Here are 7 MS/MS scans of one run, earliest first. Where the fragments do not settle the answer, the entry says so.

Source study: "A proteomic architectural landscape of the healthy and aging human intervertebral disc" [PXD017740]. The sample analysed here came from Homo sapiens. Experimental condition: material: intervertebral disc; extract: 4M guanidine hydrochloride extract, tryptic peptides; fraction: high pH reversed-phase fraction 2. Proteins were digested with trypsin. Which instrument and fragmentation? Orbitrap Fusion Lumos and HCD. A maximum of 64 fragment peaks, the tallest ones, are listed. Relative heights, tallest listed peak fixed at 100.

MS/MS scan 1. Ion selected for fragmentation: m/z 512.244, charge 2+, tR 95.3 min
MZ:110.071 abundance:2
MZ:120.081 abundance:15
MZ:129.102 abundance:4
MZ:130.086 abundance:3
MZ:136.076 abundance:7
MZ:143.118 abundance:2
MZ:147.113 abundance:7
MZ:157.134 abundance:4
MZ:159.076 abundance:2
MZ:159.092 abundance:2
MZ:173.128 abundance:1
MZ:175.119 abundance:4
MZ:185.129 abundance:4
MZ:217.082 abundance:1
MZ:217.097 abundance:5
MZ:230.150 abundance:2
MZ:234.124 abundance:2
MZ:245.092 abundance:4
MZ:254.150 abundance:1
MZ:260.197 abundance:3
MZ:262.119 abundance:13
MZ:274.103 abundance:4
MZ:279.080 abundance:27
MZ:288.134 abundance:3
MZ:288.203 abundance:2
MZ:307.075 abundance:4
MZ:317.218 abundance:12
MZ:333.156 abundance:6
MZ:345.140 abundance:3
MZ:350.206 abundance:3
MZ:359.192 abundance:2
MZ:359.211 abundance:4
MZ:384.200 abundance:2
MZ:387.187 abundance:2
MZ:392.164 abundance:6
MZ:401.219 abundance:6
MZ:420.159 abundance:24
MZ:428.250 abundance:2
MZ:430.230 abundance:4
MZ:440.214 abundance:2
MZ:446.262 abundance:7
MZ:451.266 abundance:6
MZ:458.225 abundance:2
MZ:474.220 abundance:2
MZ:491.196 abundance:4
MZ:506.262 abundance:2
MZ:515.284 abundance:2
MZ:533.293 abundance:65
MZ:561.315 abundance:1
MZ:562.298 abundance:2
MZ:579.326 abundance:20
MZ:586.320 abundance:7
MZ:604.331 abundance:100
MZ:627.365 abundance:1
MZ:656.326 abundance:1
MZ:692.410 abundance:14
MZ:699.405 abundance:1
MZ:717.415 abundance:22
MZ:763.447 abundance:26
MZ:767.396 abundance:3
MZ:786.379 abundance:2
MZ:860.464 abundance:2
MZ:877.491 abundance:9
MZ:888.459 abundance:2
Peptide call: C(+39.99)YLASEGLK - more likely than not
Observed mass: 1022.473 Da
Matched peaks: 147.113 y1, 260.197 y2, 317.218 y3, 446.262 y4, 533.293 y5, 604.331 y6, 717.415 y7, 359.211 y7²⁺, 307.075 b2, 420.159 b3, 491.196 b4, 129.102 y1-H2O, 130.086 y1-NH3, 428.250 y4-H2O, 515.284 y5-H2O, 586.320 y6-H2O, 699.405 y7-H2O, 350.206 y7-H2O²⁺, 279.080 a2, 392.164 a3, 157.134 int(LA-CO), 159.076 int(AS), 185.129 int(LA), 217.082 int(SE), 274.103 int(SEG), 345.140 int(ASEG), 387.187 int(SEGL), 136.076 Y immonium

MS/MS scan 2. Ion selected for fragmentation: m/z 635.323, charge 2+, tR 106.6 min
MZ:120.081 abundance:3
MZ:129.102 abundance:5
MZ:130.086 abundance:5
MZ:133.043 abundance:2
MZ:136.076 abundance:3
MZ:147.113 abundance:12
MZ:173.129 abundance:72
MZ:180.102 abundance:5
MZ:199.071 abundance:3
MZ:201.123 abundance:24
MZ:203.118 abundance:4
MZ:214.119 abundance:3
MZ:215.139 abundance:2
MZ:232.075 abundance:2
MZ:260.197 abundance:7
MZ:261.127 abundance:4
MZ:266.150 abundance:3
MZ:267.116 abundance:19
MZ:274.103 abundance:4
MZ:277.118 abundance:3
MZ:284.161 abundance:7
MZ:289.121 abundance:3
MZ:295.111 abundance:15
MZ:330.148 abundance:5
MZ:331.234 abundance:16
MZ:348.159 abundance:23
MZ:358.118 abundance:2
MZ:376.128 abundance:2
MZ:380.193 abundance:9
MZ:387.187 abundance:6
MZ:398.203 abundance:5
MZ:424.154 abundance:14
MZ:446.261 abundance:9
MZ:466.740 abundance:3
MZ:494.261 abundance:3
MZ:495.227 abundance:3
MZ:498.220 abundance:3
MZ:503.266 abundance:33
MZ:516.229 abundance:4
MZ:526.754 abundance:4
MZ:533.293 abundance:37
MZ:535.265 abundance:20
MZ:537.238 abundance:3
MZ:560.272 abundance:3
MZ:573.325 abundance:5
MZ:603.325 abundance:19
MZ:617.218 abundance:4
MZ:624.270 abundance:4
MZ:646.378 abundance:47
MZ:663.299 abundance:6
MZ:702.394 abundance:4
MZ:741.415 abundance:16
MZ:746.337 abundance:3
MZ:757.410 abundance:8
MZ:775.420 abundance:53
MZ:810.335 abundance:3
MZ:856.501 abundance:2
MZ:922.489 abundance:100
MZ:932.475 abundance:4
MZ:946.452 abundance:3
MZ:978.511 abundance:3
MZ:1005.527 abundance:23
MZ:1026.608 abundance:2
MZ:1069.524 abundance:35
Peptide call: SLM(+15.99)FEISDALK - almost certain
Elemental formula: C56H92N12O19S
Observed mass: 1268.631 Da
Cleavage: one end was not made by the enzyme
Matched peaks: 147.113 y1, 260.197 y2, 331.234 y3, 446.261 y4, 533.293 y5, 646.378 y6, 775.420 y7, 922.489 y8, 1069.524 y9, 535.265 y9²⁺, 201.123 b2, 348.159 b3, 495.227 b4, 624.270 b5, 129.102 y1-H2O, 130.086 y1-NH3, 757.410 y7-H2O, 1005.527 y9-CH4SO, 503.266 y9-CH4SO²⁺, 526.754 y9-NH3²⁺, 284.161 b3-CH4SO, 330.148 b3-H2O, 560.272 b5-CH4SO, 946.452 b9-CH4SO, 173.129 a2, 603.325 precursor-CH4SO²⁺, 261.127 int(LM(+15.99)), 267.116 int(M(+15.99)F-CO), 274.103 int(SDA), 277.118 int(FE), 295.111 int(M(+15.99)F), 387.187 int(ISDA), 424.154 int(M(+15.99)FE), 537.238 int(LM(+15.99)FE), 120.081 F immonium

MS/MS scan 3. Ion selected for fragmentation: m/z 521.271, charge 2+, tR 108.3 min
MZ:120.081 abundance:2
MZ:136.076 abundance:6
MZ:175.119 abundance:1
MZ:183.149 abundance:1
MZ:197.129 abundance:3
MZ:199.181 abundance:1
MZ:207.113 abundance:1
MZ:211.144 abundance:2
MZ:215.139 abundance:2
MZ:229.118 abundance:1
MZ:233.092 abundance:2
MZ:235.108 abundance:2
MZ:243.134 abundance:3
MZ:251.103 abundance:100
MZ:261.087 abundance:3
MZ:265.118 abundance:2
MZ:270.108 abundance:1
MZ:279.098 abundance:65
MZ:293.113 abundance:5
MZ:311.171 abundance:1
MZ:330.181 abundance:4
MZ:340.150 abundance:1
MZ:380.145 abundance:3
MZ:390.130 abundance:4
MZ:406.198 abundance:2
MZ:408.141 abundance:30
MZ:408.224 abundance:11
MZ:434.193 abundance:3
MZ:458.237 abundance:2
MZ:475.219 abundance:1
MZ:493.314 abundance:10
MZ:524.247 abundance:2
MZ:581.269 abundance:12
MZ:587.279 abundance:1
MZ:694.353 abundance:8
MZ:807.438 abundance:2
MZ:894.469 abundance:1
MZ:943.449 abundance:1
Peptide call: FSIIGFSN(+0.98)R - highly likely
Elemental formula: C48H72N12O14
Observed mass: 1040.527 Da
Matched peaks: 175.119 y1, 524.247 y4, 581.269 y5, 694.353 y6, 807.438 y7, 894.469 y8, 235.108 b2, 330.181 b3-H2O, 207.113 a2, 120.081 F immonium

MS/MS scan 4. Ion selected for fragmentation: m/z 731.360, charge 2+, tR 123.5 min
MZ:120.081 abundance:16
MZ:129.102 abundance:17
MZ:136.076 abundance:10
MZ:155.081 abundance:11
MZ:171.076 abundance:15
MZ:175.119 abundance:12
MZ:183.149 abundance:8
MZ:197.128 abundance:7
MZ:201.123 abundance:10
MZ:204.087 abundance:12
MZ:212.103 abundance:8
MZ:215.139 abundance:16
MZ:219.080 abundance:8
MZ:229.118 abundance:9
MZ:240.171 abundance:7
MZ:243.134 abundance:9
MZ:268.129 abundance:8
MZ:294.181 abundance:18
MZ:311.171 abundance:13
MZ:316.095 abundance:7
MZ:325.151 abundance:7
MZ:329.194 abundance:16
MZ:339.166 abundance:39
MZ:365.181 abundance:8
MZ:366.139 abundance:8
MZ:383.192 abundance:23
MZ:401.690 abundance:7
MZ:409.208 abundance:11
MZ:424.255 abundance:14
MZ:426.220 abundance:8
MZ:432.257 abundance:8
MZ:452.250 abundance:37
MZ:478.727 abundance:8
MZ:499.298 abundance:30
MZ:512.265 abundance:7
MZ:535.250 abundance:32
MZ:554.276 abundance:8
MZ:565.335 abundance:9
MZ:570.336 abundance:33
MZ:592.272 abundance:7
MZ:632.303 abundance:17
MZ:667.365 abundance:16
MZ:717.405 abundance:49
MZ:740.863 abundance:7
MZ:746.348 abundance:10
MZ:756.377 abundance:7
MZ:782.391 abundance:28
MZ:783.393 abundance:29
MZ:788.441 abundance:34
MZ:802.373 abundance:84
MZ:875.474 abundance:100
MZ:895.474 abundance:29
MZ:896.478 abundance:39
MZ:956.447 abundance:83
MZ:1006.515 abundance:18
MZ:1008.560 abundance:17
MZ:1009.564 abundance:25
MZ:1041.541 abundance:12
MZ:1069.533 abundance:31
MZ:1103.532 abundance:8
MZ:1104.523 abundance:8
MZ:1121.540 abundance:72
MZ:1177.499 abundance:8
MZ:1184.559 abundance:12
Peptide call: GP(+15.99)GIDMSAFAGLGPR - almost certain
Elemental formula: C63H100N18O20S
Observed mass: 1460.705 Da
Cleavage: one end was not made by the enzyme
Matched peaks: 175.119 y1, 329.194 y3, 499.298 y5, 570.336 y6, 717.405 y7, 788.441 y8, 875.474 y9, 1006.515 y10, 1121.540 y11, 171.076 b2, 1103.532 y11-H2O, 1104.523 y11-NH3, 120.081 F immonium

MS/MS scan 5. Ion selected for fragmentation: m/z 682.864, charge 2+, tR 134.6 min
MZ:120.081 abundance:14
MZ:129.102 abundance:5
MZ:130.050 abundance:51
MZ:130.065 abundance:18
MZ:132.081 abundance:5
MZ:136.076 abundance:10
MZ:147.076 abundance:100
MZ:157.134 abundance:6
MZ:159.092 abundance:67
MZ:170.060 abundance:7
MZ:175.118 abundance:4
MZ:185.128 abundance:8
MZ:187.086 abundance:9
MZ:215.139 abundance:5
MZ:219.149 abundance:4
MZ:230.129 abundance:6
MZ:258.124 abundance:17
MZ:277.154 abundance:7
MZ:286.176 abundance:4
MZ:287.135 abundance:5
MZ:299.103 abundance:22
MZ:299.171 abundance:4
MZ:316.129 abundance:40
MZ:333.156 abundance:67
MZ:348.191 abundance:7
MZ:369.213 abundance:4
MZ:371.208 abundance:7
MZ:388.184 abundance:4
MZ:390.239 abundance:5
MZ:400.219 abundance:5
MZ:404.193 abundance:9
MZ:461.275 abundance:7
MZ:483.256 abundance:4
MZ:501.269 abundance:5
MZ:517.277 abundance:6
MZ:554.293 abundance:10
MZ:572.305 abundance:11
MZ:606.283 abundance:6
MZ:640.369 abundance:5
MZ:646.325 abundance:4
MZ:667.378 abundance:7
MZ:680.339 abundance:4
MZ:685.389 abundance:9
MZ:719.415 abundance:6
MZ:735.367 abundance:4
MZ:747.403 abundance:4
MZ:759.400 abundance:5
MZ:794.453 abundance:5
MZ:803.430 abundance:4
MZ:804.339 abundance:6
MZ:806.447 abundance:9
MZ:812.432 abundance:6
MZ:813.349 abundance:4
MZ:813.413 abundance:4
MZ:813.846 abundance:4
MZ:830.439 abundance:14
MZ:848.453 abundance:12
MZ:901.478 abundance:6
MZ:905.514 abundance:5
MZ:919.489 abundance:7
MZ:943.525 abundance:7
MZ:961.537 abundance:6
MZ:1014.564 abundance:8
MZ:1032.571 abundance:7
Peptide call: LATTGQLYLAWQ - almost certain
Elemental formula: C64H97N15O18
Observed mass: 1363.713 Da
Cleavage: one end was not made by the enzyme
Matched peaks: 147.076 y1, 333.156 y2, 404.193 y3, 517.277 y4, 680.339 y5, 185.128 b2, 286.176 b3, 572.305 b6, 685.389 b7, 848.453 b8, 961.537 b9, 1032.571 b10, 130.050 y1-NH3, 316.129 y2-NH3, 369.213 b4-H2O, 554.293 b6-H2O, 667.378 b7-H2O, 830.439 b8-H2O, 943.525 b9-H2O, 1014.564 b10-H2O, 157.134 a2, 230.129 int(AW-CO), 258.124 int(AW), 277.154 int(LY), 287.135 int(TGQ), 299.171 int(GQL), 348.191 int(YLA), 371.208 int(LAW), 388.184 int(TTGQ), 390.239 int(LYL), 400.219 int(TGQL), 461.275 int(LYLA), 136.076 Y immonium, 159.092 W immonium

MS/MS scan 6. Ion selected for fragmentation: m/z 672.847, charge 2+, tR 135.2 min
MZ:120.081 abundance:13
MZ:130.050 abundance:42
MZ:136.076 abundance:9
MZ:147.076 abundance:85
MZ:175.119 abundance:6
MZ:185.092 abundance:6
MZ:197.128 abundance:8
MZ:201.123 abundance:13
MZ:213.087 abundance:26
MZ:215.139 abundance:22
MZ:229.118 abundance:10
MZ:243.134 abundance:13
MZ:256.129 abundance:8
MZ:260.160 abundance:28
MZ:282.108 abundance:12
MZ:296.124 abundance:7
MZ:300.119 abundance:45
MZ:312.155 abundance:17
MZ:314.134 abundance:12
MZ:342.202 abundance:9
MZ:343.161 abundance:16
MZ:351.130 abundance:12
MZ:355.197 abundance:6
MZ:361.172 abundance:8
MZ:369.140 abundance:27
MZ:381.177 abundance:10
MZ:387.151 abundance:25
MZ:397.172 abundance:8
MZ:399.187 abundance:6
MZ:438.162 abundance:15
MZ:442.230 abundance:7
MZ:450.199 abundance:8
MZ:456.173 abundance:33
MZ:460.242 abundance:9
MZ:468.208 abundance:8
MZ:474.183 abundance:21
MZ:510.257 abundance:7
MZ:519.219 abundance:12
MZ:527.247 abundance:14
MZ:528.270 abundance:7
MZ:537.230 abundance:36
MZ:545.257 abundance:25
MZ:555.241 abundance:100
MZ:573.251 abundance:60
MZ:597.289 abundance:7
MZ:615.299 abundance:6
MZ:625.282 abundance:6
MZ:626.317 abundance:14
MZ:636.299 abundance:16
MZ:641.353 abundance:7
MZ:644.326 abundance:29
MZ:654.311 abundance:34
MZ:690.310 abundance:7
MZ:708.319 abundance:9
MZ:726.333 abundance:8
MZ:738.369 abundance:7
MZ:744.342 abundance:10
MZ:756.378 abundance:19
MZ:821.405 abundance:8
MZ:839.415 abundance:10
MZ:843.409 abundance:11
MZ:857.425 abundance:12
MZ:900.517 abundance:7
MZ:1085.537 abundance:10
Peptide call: EISPDTTLLDLQ - highly likely
Elemental formula: C58H97N13O23
Observed mass: 1343.679 Da
Cleavage: one end was not made by the enzyme
Matched peaks: 147.076 y1, 260.160 y2, 243.134 b2, 744.342 b7, 857.425 b8, 1085.537 b10, 130.050 y1-NH3, 312.155 b3-H2O, 625.282 b6-H2O, 726.333 b7-H2O, 839.415 b8-H2O, 215.139 a2, 282.108 int(SPD-H2O), 296.124 int(PDT-H2O), 300.119 int(SPD), 314.134 int(PDT), 342.202 int(LLD), 528.270 int(PDTTL), 641.353 int(PDTTLL)

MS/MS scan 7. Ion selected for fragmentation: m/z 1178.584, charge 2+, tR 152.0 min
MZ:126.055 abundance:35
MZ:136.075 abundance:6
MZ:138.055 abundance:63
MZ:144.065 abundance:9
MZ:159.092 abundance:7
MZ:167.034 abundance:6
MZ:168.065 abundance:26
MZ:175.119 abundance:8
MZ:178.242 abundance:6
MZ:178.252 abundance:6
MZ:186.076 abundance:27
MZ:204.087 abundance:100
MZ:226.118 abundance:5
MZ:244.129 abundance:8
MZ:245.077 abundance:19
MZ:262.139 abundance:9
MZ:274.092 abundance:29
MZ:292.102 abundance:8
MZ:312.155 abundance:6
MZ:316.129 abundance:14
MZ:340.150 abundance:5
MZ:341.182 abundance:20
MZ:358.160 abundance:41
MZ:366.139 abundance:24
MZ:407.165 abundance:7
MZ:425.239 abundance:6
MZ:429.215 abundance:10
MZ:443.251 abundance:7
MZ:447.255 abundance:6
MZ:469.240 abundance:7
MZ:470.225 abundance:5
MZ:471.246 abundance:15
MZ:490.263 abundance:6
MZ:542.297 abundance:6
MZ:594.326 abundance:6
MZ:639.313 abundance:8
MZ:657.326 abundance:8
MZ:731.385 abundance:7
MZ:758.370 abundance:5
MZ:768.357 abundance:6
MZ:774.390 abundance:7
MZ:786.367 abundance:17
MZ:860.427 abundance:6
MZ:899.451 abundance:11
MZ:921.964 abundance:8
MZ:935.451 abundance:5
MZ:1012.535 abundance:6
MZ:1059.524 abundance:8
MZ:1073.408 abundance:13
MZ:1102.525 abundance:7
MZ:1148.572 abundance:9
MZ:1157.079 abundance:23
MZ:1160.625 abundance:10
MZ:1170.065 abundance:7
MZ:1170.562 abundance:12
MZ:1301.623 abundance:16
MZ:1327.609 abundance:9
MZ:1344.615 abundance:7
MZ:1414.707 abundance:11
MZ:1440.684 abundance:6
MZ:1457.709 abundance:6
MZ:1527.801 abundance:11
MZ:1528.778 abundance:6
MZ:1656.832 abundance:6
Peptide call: unidentified
Observed mass: 2355.153 Da